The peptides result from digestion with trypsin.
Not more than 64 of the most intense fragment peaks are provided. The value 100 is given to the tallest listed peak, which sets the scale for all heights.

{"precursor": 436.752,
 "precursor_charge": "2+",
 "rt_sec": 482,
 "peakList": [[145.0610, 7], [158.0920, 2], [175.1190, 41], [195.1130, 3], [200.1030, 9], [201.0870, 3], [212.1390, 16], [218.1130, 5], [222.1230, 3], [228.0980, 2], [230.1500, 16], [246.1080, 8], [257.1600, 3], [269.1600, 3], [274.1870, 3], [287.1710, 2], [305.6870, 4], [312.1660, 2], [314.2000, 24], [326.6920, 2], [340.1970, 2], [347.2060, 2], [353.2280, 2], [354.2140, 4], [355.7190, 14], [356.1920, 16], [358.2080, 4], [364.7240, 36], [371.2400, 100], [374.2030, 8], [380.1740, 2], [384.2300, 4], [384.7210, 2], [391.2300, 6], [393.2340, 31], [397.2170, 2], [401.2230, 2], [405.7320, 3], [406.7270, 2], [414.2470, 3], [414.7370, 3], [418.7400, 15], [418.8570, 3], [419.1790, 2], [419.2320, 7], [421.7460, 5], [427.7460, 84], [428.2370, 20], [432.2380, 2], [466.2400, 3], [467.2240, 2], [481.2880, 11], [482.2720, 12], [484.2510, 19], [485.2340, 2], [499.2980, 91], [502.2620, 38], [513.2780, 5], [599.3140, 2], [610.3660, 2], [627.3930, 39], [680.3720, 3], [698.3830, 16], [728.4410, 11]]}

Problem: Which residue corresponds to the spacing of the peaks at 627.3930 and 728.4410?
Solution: Peak-to-peak difference 101.0480; matches threonine (T), residue mass 101.0477.

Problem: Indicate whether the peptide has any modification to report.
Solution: No modification to report.

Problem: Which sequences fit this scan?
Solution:
1. SGTKQPVR (prob. 99%)

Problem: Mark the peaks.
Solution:
| m/z | ion |
|---|---|
| 145.0610 | b2 |
| 158.0920 | y1-17 |
| 175.1190 | y1 |
| 212.1390 | internal-TK-18 |
| 218.1130 | a3 |
| 228.0980 | b3-18 |
| 230.1500 | internal-TK |
| 246.1080 | b3 |
| 257.1600 | y2-17 |
| 269.1600 | internal-GTK-18 |
| 274.1870 | y2 |
| 287.1710 | internal-GTK |
| 305.6870 | y5-17^2 |
| 314.2000 | y5^2 |
| 340.1970 | internal-TKQ-18 |
| 353.2280 | y3-18 |
| 354.2140 | y3-17 |
| 355.7190 | y6-18^2 |
| 356.1920 | b4-18 |
| 358.2080 | internal-TKQ |
| 364.7240 | y6^2 |
| 371.2400 | y3 |
| 374.2030 | b4 |
| 384.2300 | y7-18^2 |
| 384.7210 | y7-17^2 |
| 393.2340 | y7^2 |
| 427.7460 | precursor-18^2 |
| 428.2370 | precursor-17^2 |
| 481.2880 | y4-18 |
| 482.2720 | y4-17 |
| 484.2510 | b5-18 |
| 485.2340 | b5-17 |
| 499.2980 | y4 |
| 502.2620 | b5 |
| 599.3140 | b6 |
| 610.3660 | y5-17 |
| 627.3930 | y5 |
| 680.3720 | b7-18 |
| 698.3830 | b7 |
| 728.4410 | y6 |

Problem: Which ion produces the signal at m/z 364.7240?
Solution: mz=364.7240; ion=y6^2; description=the last 6 residues (TKQPVR), charge 2+

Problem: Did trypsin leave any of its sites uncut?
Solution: 1 altogether: after K4.